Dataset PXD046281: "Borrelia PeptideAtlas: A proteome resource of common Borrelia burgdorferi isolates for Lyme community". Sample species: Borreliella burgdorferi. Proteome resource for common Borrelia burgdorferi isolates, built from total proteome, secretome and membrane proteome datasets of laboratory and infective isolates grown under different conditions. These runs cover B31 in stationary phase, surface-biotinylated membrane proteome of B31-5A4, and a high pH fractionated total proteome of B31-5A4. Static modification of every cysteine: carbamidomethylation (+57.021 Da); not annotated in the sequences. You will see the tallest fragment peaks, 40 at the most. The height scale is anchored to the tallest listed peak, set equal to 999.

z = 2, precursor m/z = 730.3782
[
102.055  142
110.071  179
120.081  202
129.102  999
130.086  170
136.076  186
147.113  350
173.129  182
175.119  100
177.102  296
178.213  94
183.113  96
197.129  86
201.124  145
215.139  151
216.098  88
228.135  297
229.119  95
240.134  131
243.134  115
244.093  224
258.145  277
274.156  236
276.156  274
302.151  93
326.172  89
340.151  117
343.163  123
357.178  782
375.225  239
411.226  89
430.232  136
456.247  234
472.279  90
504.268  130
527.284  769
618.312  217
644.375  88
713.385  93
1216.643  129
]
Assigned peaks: none
Candidate peptides: no confident match